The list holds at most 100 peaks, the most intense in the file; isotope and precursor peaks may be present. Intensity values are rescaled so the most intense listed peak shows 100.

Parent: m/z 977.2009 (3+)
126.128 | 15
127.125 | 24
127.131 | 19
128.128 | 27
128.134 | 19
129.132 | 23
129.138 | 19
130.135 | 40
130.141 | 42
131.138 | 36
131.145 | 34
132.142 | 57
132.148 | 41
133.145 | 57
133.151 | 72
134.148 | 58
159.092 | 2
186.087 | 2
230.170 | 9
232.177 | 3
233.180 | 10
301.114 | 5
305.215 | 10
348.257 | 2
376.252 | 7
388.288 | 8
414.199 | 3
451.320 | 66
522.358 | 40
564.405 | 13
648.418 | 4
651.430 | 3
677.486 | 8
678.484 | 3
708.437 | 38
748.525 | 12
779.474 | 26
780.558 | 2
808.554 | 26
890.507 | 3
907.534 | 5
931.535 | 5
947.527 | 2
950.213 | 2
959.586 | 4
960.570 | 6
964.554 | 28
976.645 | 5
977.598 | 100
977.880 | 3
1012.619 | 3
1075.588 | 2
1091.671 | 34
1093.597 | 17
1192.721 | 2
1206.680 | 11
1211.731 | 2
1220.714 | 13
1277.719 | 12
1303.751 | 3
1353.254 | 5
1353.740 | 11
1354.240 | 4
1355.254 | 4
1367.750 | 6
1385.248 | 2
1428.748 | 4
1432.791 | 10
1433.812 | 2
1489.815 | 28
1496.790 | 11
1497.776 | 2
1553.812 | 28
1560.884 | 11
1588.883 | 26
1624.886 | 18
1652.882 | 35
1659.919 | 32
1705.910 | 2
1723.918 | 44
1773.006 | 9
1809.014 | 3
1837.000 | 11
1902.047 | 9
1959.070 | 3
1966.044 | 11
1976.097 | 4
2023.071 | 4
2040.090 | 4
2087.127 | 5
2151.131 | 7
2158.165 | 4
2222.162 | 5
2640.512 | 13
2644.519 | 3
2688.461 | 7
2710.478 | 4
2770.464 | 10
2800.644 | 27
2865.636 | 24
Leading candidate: [TMTpro]-AK[TMTpro]PADEM[Oxidation]EGVALEGQAWAK[TMTpro] 99%
Mass error: -1.0 ppm | Bonds covered: 16 of 18 | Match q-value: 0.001 | Protein match: non-specific serine/threonine protein kinase (ALPK3, A0A9F2MY22) | Taxon: Python bivittatus | Order not fixed by the main ion series: P3-D5
Annotation:
- 451.320: y1 +K[TMTpro]
- 522.358: y2 +A
- 708.437: y3 +W
- 779.474: y4 +A
- 907.534: y5 +Q
- 964.554: y6 +G
- 1093.597: y7 +E
- 1206.680: y8 +L
- 1277.719: y9 +A
- 1433.812: y11 +GV
- 376.252: b1 +[TMTpro]-A
- 808.554: b2 +K[TMTpro]
- 1091.671: b5 +PAD
- 1220.714: b6 +E
- 1367.750: b7 +M[Oxidation]
- 1496.790: b8 +E
- 1553.812: b9 +G
- 1652.882: b10 +V
- 1723.918: b11 +A
- 1837.000: b12 +L
- 1966.044: b13 +E
- 2023.071: b14 +G
- 2151.131: b15 +Q
- 2222.162: b16 +A
- 890.507: y5-NH3
- 947.527: y6-NH3
- 1075.588: y7-H2O
- 1303.751: b7-CH4SO
- 1432.791: b8-CH4SO
- 1489.815: b9-CH4SO
- 1588.883: b10-CH4SO
- 1659.919: b11-CH4SO
- 1705.910: b11-H2O
- 1773.006: b12-CH4SO
- 1902.047: b13-CH4SO
- 1959.070: b14-CH4SO
- 2087.127: b15-CH4SO
- 2158.165: b16-CH4SO
- 348.257: a1
- 780.558: a2
- 1192.721: a6
- 1624.886: a10
- 1809.014: a12
- 186.087: internal-GQ
- 159.092: Imm-W
- 305.215: cleaved tag
- 126.128: reporter
- 127.125: reporter
- 127.131: reporter
- 128.128: reporter
- 128.134: reporter
- 129.132: reporter
- 129.138: reporter
- 130.135: reporter
- 130.141: reporter
- 131.138: reporter
- 131.145: reporter
- 132.142: reporter
- 132.148: reporter
- 133.145: reporter
- 133.151: reporter
- 134.148: reporter
- 1497.776: b8 13C

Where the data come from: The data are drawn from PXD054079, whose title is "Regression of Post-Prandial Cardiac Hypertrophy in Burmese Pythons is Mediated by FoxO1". In terms of species, the sample is from Python bivittatus. Recorded for this sample: material: heart ventricle tissue; mixed: pooled feeding timepoints (TMT multiplex). Protease for the digest: trypsin. MS instrument: Q Exactive HF-X. Processing: isotope clusters collapsed and converted to charge 1; other peaks left as measured.